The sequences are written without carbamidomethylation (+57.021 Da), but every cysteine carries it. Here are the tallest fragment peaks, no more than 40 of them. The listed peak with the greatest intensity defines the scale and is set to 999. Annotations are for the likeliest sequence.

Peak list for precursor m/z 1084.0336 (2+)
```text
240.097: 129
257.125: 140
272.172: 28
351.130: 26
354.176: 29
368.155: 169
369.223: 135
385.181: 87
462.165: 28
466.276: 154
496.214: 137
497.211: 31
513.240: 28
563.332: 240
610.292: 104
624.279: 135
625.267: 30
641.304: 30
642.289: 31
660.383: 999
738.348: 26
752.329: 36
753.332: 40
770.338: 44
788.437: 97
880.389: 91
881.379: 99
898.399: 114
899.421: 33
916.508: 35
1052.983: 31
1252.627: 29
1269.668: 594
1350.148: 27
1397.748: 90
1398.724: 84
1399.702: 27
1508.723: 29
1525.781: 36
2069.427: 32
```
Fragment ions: b(2)-NH3+ (240.097) | b(2)+ (257.125) | y(2)+ (272.172) | internal QQP (354.176) | b(3)-NH3+ (368.155) | y(3)+ (369.223) | b(3)+ (385.181) | y(4)+ (466.276) | b(4)-NH3+ (496.214) | b(4)+ (513.240) | y(5)+ (563.332) | internal PQQQQ (610.292) | b(5)-H2O+ (624.279) | b(5)-NH3+ (625.267) | b(5)+ (642.289) | y(6)+ (660.383) | b(6)-H2O+ (752.329) | b(6)+ (770.338) | y(7)+ (788.437) | b(7)-H2O+ (880.389) | b(7)-NH3+ (881.379) | b(7)+ (898.399) | y(8)+ (916.508) | y(11)-NH3+ (1252.627) | y(11)+ (1269.668) | y(12)+ (1397.748) | y(13)+ (1525.781)
Rank 1: QQQQQ[Deamidated]QQPQQQQPPPPPR [0.95]
Formula: C91H143N31O31; Calculated monoisotopic mass: 2166.0566 Da; Precursor mass error: -1.8 ppm; Explained intensity: 90%; Bond coverage: 13 of 17; Protein match: H2.0-like homeobox protein (HLX, Q14774); Location: 126-143; Order taken from the database: P8-Q10, P17-R18

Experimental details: The sample analysed here came from Homo sapiens. Fragmentation = HCD.